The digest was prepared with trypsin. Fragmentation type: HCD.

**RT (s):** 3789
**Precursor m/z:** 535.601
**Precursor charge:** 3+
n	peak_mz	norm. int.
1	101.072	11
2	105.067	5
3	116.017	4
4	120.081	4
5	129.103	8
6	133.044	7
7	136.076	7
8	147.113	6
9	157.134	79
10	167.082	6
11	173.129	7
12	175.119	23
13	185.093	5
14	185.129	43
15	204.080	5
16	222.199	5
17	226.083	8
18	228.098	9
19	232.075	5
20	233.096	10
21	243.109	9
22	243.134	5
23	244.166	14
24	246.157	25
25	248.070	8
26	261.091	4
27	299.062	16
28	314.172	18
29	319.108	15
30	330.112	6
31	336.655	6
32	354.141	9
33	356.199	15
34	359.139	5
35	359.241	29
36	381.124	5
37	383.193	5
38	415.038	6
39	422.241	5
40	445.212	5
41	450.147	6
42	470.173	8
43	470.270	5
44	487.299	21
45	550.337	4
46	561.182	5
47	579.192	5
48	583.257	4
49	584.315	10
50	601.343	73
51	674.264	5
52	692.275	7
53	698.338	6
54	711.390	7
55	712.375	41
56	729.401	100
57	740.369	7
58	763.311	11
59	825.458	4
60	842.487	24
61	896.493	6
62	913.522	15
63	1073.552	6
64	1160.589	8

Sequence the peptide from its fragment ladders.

Precursor m/z 535.601, charge 3+, neutral mass 1603.781 Da.

y series read C-terminus first; origin at water plus a proton (19.018):
y1 175.119: +156.101 = R
y2 246.157: +71.038 = A
y3 359.241: +113.084 = L/I
y4 487.299: +128.058 = Q
y5 601.343: +114.044 = N
y6 729.401: +128.058 = Q
y7 842.487: +113.086 = L/I
y8 913.522: +71.035 = A
y9 1073.552: +160.030 = C(+57.02)
y10 1160.589: +87.037 = S
Going from the last y ion to the whole peptide (MH+): 444.20 = an open gap

Series: b; read from: N-terminus; start: a proton (1.007):
b2 185.129: +184.122 = a gap, perhaps A + L/I
b3 314.172: +129.043 = E
b4 445.212: +131.040 = M
b6 692.275: +247.063 = a gap, perhaps C(+57.02) + S
b7 763.311: +71.036 = A

The steps fix [gap 184.122]EMSC(cam)ALQNQLAR, where a mass stands for residues that they leave open. L is written for L/I.

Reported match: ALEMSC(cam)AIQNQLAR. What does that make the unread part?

184.122: AL, 184.121 by calculation
The whole peptide comes to 1603.781 Da, against 1603.781 measured.

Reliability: near certain
Fragment assignments: 101.072 = imm Q; 133.044 = imm C(cam); 157.134 = a2; 175.119 = y1; 185.129 = b2; 204.080 = internal-C(cam)A-CO; 232.075 = internal-C(cam)A; 233.096 = internal-EM-CO; 243.109 = internal-QN; 243.134 = internal-LE; 246.157 = y2; 248.070 = internal-SC(cam); 261.091 = internal-EM; 314.172 = b3; 319.108 = internal-SC(cam)A; 359.241 = y3; 445.212 = b4; 450.147 = internal-MSC(cam)A; 470.270 = y4-NH3; 487.299 = y4; 584.315 = y5-NH3; 601.343 = y5; 674.264 = b6-H2O; 692.275 = b6; 712.375 = y6-NH3; 729.401 = y6; 763.311 = b7; 825.458 = y7-NH3; 842.487 = y7; 896.493 = y8-NH3; 913.522 = y8; 1073.552 = y9; 1160.589 = y10